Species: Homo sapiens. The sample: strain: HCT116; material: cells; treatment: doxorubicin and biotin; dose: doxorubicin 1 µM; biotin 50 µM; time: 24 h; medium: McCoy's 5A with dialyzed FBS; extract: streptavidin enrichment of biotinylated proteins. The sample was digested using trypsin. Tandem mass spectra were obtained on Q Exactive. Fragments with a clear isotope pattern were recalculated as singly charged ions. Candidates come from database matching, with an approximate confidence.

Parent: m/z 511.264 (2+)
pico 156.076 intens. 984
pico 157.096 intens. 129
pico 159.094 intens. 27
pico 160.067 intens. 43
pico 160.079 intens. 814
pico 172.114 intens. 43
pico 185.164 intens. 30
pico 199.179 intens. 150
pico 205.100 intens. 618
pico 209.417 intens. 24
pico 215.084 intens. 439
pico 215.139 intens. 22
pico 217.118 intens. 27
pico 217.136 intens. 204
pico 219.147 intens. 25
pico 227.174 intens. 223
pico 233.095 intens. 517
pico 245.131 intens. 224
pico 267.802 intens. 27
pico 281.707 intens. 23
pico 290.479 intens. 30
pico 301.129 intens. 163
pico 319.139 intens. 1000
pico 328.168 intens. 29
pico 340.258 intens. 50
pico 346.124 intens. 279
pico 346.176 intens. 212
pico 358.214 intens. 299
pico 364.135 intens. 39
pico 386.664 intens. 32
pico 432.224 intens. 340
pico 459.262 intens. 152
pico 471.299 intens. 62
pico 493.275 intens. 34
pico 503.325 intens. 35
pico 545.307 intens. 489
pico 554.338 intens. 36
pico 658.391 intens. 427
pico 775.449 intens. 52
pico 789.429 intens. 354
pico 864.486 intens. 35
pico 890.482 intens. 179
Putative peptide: MTMLLLYH - near certain, 99%
Elemental formula: C47H76N10O11S2 | Calculated mass: 1020.5136 Da | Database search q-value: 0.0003 | Taxon: Homo sapiens | Measured neutral mass: 1020.513 Da | Order taken from the database: none
Assignments:
y(1): 156.076
int(LL-CO): 199.179
a(2): 205.100
b(2)-H2O: 215.084
int(ML-CO): 217.136
int(LL): 227.174
b(2): 233.095
int(ML): 245.131
y(2)-H2O: 301.129
y(2): 319.139
int(TML-H2O): 328.168
int(LLL): 340.258
b(3)-H2O: 346.124
int(TML): 346.176
int(MLL): 358.214
b(3): 364.135
y(3): 432.224
int(TMLL): 459.262
int(MLLL): 471.299
int(LLLY): 503.325
y(4): 545.307
y(5): 658.391
y(6): 789.429
y(7): 890.482